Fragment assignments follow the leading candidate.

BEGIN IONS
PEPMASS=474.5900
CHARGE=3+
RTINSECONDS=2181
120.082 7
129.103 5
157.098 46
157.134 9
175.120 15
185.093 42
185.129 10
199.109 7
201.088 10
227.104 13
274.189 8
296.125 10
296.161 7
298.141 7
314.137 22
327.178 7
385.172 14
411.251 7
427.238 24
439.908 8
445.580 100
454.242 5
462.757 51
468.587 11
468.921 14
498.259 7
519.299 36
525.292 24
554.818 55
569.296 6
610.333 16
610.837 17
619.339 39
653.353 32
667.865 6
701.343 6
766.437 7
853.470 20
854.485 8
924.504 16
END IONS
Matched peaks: y12^3 (445.580), y10^2 (554.818), y8^2 (462.757), a2 (157.098), b2 (185.093), y11^2 (619.339), y9^2 (519.299), y5 (653.353), y7^2 (427.238), y4 (525.292), b3 (314.137), y7 (853.470), y11-H2O^2 isotope (610.837), y8 (924.504), y11-H2O^2 (610.333), y1 (175.120), b4 (385.172), parent-H2O^3 isotope (468.921), int. PE (227.104), parent-H2O^3 (468.587), int. AL (185.129), int. EA (201.088), b3-H2O (296.125), int. AL-CO (157.134), y2 (274.189), y3 (411.251), y6 (766.437), y5^2 (327.178), int. PEA (298.141), b5 (498.259), int. PE-CO (199.109), b6 (569.296), y12^2 (667.865), y8-NH3^2 (454.242)
Best match: SPEALASIQNHVR (confidence 99%)
Formula: C60H100N20O20
Calculated mass: 1420.7423 Da
Intensity explained: 94%
Protein: EF-hand domain-containing protein 1 (EFHC1, Q5JVL4)
Location: 524-536
Protein's organism: Homo sapiens
Precursor neutral mass: 1420.748 Da

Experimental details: The biological source of the sample is Homo sapiens. The fragmentation method was HCD.